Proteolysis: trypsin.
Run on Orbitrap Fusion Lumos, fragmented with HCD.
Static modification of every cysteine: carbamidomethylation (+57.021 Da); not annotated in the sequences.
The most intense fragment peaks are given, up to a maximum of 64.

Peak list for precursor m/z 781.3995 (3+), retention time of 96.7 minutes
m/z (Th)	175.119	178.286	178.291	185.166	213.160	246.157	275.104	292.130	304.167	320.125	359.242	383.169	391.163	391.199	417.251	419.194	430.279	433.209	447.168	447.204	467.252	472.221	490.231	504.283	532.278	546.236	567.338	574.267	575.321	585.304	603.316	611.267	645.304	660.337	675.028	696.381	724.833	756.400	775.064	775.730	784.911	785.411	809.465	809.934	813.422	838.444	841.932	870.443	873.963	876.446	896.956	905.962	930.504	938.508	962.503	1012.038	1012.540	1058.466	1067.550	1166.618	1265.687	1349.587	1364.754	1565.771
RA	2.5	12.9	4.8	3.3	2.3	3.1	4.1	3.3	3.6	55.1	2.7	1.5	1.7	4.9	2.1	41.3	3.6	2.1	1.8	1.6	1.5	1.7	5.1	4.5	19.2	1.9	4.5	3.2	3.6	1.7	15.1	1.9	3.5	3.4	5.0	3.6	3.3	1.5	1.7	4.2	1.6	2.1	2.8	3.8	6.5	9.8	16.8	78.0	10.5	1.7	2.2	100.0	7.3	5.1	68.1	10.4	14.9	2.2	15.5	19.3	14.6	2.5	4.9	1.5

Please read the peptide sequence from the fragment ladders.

The precursor ion at m/z 781.3995 carries charge 3+, so its neutral mass is 2341.177 Da.

From a start of water plus a proton (19.018), the y ions read from the C-terminal end:
y1 175.119: +156.101 = R
y2 246.157: +71.038 = A
y3 359.242: +113.085 = L/I
y4 430.279: +71.037 = A
y5 567.338: +137.059 = H
y6 696.381: +129.043 = E
y7 809.465: +113.084 = L/I
y8 938.508: +129.043 = E
y9 1067.550: +129.042 = E
y10 1166.618: +99.068 = V
y11 1265.687: +99.069 = V
y12 1364.754: +99.067 = V
From the last y ion to the intact peptide (MH+): 977.43 = a gap, not read here

b ladder as read from the N-terminus, with a proton (1.007) as the base:
b ion 320.125: +319.118 = a gap, not read here
b ion 419.194: +99.069 = V
b ion 532.278: +113.084 = L/I
b ion 603.316: +71.038 = A
b ion 660.337: +57.021 = G

From b 660.337, y 1364.754 and the neutral mass: 318.10 = a gap, not read here

These steps get as far as (319.118 Da)VLAG(318.10 Da)VVVEELEHALAR, leaving the gaps open. Mass does not tell L from I, so L stands for either.

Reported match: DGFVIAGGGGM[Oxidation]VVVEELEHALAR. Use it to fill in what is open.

DGF weighs 319.117, for the gap of 319.118.
GGGM[Oxidation] weighs 318.100, for the gap of 318.10.
Whole peptide: calculated 2341.174 Da, measured 2341.177.

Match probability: 99%
Fragment annotation: 175.119 (y1) | 185.166 (int. VI-CO) | 213.160 (int. VI) | 246.157 (y2) | 292.130 (a3) | 304.167 (int. GFV) | 320.125 (b3) | 359.242 (y3) | 391.199 (a4) | 417.251 (int. GFVI) | 419.194 (b4) | 430.279 (y4) | 504.283 (a5) | 532.278 (b5) | 567.338 (y5) | 575.321 (a6) | 585.304 (b6-H2O) | 603.316 (b6) | 660.337 (b7) | 675.028 (y20³⁺) | 696.381 (y6) | 756.400 (y13²⁺) | 775.730 (prec-NH3³⁺) | 784.911 (y14²⁺) | 785.411 (y14²⁺+i) | 809.465 (y7) | 809.934 (y16-CH4SO²⁺) | 813.422 (y15²⁺) | 838.444 (y17-CH4SO²⁺) | 841.932 (y16²⁺) | 870.443 (y17²⁺) | 873.963 (y18-CH4SO²⁺) | 896.956 (y18-H2O²⁺) | 905.962 (y18²⁺) | 930.504 (y19-CH4SO²⁺) | 938.508 (y8) | 962.503 (y19²⁺) | 1012.038 (y20²⁺) | 1012.540 (y20²⁺+i) | 1067.550 (y9) | 1166.618 (y10) | 1265.687 (y11) | 1364.754 (y12)